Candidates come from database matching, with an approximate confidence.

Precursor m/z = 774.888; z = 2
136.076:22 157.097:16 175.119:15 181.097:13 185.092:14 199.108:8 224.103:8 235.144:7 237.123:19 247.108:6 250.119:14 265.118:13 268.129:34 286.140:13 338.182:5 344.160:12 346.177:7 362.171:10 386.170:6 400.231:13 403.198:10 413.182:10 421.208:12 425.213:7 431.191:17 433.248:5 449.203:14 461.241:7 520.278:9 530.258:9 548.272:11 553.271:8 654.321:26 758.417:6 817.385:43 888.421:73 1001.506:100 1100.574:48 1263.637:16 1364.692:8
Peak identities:
mz,ion
175.119,y1
338.182,y2
425.213,y3
553.271,y4
654.321,y5
817.385,y6
888.421,y7
1001.506,y8
1100.574,y9
1263.637,y10
1364.692,y11
185.092,b2
286.140,b3
449.203,b4
548.272,b5
268.129,b3-H2O
431.191,b4-H2O
530.258,b5-H2O
157.097,a2
421.208,a4
520.278,a5
181.097,int(PT-H2O)
199.108,int(PT)
237.123,int(TY-CO)
247.108,int(TY-H2O)
265.118,int(TY)
344.160,int(PTY-H2O)
362.171,int(PTY)
461.241,int(PTYV)
136.076,Y immonium
Match: SPTYVLAYTQSYR (99%)
Formula: C71H105N17O22
Monoisotopic mass: 1547.7620 Da
Backbone bonds with an ion: 11 of 12

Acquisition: The sample is from Homo sapiens. Spectra were acquired by HCD fragmentation.